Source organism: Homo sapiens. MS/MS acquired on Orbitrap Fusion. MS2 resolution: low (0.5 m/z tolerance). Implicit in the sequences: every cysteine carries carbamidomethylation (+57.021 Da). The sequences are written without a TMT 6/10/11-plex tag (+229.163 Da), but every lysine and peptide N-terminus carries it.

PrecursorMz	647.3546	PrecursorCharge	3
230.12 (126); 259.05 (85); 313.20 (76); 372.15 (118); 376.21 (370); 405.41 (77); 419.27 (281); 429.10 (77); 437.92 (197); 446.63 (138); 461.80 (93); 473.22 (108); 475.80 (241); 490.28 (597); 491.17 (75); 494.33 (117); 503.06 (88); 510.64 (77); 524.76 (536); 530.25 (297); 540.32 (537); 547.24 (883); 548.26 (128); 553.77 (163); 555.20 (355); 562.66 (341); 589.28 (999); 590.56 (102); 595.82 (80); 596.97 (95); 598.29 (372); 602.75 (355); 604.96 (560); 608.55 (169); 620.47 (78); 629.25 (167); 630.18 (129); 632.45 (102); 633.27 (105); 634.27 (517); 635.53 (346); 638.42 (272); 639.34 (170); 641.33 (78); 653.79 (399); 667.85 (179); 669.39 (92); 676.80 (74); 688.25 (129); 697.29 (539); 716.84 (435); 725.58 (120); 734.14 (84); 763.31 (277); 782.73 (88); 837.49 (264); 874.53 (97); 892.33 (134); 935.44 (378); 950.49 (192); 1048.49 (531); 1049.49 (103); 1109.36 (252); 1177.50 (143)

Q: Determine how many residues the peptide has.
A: The peptide has 13 residues.

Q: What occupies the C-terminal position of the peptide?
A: Lysine, K.

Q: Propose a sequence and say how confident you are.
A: ILNVS(+79.97)VIEESGNK - 0.99

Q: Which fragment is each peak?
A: 376.21 is y1; 419.27 is b6-H3PO4++; 446.63 is y6++; 473.22 is y2-NH3; 475.80 is b7-H3PO4++; 490.28 is y2; 491.17 is y2 isotope; 494.33 is y7-H2O++; 503.06 is y7++; 524.76 is b7++; 530.25 is y3-NH3; 540.32 is b8-H3PO4++; 547.24 is y3; 548.26 is y3 isotope; 589.28 is b8++; 604.96 is b9-H3PO4++; 634.27 is y4; 653.79 is b9++; 669.39 is b4; 688.25 is b10-H2O++; 697.29 is b10++; 716.84 is b11-H2O++; 763.31 is y5; 782.73 is b12++; 837.49 is b6-H3PO4; 892.33 is y6; 935.44 is b6; 950.49 is b7-H3PO4; 1048.49 is b7; 1049.49 is b7 isotope; 1177.50 is b8